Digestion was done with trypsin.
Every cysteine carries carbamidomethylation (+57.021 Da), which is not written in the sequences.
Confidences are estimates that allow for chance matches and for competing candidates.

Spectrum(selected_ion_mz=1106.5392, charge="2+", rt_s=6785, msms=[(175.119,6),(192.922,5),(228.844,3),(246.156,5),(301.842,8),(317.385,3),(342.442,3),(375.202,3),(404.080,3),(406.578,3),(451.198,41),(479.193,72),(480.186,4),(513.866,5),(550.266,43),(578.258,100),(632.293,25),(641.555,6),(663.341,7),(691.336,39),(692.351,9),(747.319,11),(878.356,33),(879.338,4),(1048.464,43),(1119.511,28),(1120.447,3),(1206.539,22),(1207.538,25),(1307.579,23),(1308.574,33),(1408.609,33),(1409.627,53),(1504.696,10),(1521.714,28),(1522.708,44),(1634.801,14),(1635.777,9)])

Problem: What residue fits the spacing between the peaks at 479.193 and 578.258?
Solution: Subtraction gives 99.065, which matches the residue mass of valine (V) (99.068).

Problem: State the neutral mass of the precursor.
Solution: Taking the proton mass 1.00728 off the m/z and then multiplying by 2 gives 2211.064 Da.

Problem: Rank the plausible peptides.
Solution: [Gln->pyro-Glu]-QFGYVILTTSAGIMDQEEAR
Confidence: confident

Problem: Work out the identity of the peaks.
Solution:
mz,ion
578.258,b5
479.193,b4
1522.708,y14 13C
1048.464,y9
550.266,a5
451.198,a4
691.336,b6
878.356,y7
1308.574,y12 13C
1408.609,y13
1119.511,y10
1521.714,y14
1207.538,y11 13C
632.293,y5
1307.579,y12
1206.539,y11
1634.801,y15
747.319,y6
1504.696,y14-NH3
175.119,y1
246.156,y2
375.202,y3

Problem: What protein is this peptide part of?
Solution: 40S ribosomal protein S22 (SMACR_02193, A0A8S8ZTY7), residues 98 to 117.

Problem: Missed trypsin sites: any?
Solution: No missed cleavages.